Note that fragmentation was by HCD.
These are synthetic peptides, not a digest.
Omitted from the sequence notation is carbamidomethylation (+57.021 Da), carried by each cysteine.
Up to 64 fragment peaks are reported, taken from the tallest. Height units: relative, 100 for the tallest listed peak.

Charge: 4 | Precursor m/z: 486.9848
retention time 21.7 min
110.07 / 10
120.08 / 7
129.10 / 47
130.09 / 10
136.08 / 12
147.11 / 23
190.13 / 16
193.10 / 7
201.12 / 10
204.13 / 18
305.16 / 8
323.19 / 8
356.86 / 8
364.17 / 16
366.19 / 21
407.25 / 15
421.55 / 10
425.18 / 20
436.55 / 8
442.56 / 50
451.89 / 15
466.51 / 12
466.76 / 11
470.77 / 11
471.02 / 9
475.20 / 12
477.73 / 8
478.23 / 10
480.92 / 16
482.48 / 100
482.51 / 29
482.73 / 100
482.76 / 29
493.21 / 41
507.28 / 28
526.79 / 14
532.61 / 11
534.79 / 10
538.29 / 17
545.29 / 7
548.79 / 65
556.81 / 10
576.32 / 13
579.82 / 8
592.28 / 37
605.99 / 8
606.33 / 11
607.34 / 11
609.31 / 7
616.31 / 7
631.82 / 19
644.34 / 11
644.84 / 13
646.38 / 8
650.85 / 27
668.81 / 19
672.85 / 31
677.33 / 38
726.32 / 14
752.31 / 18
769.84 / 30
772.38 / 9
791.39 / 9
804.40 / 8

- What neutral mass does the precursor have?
  1943.910 Da, where the mass equals 4 times (m/z − 1.00728).

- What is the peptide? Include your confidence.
  RIHSDSRPFPCVECGK (confidence 99%)

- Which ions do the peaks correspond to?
  110.07: H immonium; 120.08: F immonium; 129.10: y1-H2O; 130.09: y1-NH3; 147.11: y1; 204.13: b3(2+); 305.16: b5(2+); 364.17: y3; 366.19: b9(3+); 407.25: b3; 425.18: y7(2+); 451.89: b11(3+); 475.20: y4-H2O; 482.48: precursor-H2O(4+); 482.73: precursor-NH3(4+); 493.21: y4; 548.79: b9(2+); 592.28: y5; 609.31: b5; 668.81: y11(2+); 677.33: b11(2+); 726.32: y12(2+); 752.31: y6; 769.84: y13(2+); 791.39: b13(2+)

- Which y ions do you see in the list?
  y1, y3, y4, y5, y6, y7, y11, y12 and y13.

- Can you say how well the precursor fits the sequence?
  The deviation from the calculated m/z of 486.9846 is +0.3 ppm.

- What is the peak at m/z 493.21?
  The m/z 493.21 peak is y4, meaning the last 4 residues (ECGK), charge 1+.

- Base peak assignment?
  mz=482.48; ion=precursor-H2O(4+); description=the whole peptide after loss of water